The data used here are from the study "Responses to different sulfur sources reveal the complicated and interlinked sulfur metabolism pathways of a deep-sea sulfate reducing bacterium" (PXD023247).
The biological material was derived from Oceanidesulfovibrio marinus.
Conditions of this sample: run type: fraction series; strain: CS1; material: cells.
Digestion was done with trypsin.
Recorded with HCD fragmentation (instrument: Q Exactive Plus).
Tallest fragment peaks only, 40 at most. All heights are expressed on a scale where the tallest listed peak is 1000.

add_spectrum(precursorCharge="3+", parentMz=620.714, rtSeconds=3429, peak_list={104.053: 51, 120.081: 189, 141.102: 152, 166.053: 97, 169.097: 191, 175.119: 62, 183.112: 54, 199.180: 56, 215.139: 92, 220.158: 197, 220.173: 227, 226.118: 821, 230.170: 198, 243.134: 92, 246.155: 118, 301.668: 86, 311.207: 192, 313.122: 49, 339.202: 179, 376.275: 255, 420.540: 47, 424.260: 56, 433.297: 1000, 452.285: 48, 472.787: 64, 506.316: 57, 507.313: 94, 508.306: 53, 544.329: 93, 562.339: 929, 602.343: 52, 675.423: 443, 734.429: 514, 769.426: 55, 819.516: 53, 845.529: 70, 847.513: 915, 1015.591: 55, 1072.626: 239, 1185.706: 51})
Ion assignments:
376.275: y1+
433.297: y2+
562.339: y3+
675.423: y4+
845.529: y6+
507.313: y8++
506.316: b2+
734.429: b4+
847.513: b5+
1072.626: b8+
1185.706: b9+
544.329: y3-H2O+
819.516: a5+
141.102: internal PA-CO
169.097: internal PA
215.139: internal LE-CO
226.118: internal PAG
243.134: internal LE
339.202: internal LPAG
452.285: internal PAGLL
230.170: intact tag
Proposed peptide: [TMT6plex]-YLDLLPAGLLEGK[TMT6plex], probability 0.99
Modifications: a TMT 6/10/11-plex tag on the N-terminus and a TMT 6/10/11-plex tag on K13; Bonds covered: 9 of 12; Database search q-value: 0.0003; Protein: Precorrin-3B C(17)-methyltransferase (cobJ, A0ABX6NGY0); Neutral mass: 1859.120 Da; Stretches of unproven order: Y1-L2, D3-L4, P6-A7